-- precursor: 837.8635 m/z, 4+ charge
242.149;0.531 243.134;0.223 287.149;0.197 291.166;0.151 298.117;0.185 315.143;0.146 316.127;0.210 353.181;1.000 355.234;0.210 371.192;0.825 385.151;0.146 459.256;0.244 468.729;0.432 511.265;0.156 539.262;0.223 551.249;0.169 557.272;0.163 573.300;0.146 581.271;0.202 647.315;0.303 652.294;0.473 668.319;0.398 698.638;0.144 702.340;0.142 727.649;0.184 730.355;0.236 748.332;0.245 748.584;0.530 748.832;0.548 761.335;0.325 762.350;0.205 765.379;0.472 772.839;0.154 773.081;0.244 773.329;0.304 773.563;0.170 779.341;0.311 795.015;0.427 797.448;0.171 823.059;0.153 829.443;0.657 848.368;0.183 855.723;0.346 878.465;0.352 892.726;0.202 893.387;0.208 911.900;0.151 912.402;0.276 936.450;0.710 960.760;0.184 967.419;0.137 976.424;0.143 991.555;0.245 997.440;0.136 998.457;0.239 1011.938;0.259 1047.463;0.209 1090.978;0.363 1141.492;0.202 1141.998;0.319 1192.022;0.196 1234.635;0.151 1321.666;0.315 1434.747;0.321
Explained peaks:
242.149: int IQ
243.134: b2
287.149: y6^2+
291.166: y3
298.117: int WE-H2O
315.143: int QW
316.127: int WE
353.181: b3-H2O
371.192: b3
459.256: y5
468.729: y9^2+
539.262: b4-H2O
557.272: b4
573.300: y6
647.315: y12^2+
698.638: y20^3+
702.340: y7
727.649: y21^3+
730.355: y14-H3PO4^2+
761.335: y22^3+
779.341: y14^2+
911.900: y17^2+
912.402: y17^2+ iso1
936.450: y9
967.419: y18-H2O^2+
976.424: y18^2+
1011.938: y19^2+
1047.463: y20^2+
1090.978: y21^2+
1141.492: y22^2+
1141.998: y22^2+ iso1
Possible peptides:
1. EIQWESLT(+79.97)TSAAEGAHPS(+79.97)PLM(+15.99)PHENPASGK - 45%
2. EIQWES(+79.97)LTTSAAEGAHPS(+79.97)PLM(+15.99)PHENPASGK - 30%
3. EIQWESLTT(+79.97)SAAEGAHPS(+79.97)PLM(+15.99)PHENPASGK - 15%
4. EIQWESLTTS(+79.97)AAEGAHPS(+79.97)PLM(+15.99)PHENPASGK - 5%
The site of the modification is ambiguous.
Organism: Homo sapiens
Precursor neutral mass: 3347.425 Da

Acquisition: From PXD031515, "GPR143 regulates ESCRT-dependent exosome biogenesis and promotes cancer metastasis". The sample was prepared from Homo sapiens. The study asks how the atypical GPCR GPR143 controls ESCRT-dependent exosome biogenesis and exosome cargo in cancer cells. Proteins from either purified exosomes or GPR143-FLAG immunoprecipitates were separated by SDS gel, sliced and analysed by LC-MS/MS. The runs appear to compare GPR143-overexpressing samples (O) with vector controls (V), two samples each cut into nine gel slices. The data come from Q Exactive.